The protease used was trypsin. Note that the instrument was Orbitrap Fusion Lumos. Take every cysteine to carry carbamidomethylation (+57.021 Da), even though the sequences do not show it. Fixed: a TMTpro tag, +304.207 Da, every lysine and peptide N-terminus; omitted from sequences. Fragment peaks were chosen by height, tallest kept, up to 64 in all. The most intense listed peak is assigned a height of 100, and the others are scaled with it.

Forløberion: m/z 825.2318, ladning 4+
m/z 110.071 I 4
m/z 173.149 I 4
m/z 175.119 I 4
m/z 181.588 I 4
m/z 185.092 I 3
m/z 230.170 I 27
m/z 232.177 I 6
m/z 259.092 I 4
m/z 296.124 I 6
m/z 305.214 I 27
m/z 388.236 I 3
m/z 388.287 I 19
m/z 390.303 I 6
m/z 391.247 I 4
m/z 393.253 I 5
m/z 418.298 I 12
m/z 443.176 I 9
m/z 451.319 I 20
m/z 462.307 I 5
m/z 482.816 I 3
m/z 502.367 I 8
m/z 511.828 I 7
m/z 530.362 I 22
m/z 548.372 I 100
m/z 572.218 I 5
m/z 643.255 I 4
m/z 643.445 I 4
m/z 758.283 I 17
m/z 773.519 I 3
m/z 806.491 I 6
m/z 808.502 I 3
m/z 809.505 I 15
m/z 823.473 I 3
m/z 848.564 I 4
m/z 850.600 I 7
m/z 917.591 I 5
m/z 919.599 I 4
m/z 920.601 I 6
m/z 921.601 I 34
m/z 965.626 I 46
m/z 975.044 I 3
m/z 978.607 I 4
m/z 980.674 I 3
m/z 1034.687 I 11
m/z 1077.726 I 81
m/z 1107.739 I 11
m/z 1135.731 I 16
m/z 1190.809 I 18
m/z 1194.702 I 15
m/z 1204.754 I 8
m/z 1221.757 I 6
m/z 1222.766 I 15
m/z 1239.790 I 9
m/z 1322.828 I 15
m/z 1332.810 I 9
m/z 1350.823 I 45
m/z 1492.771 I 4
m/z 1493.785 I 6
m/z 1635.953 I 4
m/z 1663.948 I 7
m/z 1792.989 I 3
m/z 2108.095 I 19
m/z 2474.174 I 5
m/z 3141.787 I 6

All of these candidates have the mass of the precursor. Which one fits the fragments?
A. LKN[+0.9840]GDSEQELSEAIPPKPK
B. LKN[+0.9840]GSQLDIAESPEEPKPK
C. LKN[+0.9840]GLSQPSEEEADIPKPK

Choice C (LKN[+0.9840]GLSQPSEEEADIPKPK).

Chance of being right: 0.98
Fragment assignments:
  548.37 y2
  1077.73 y4
  965.63 b3
  1350.82 b7
  305.21 cleaved tag
  530.36 y2-H2O
  451.32 y1
  2108.10 b14
  1190.81 y5
  1135.73 b5
  1322.83 a7
  1222.77 b6
  418.30 b1
  1107.74 a5
  1332.81 b7-H2O
  443.18 int(PSEE)
  1204.75 b6-H2O
  1663.95 b10
  850.60 b2
  511.83 b4++
  390.30 a1
  572.22 int(PSEEE)
  1635.95 a10
  643.26 int(PSEEEA)
  259.09 int(EE)
  643.45 int(IPK)
  1792.99 b11
  980.67 y3
  823.47 b10-H2O++
  185.09 int(PS)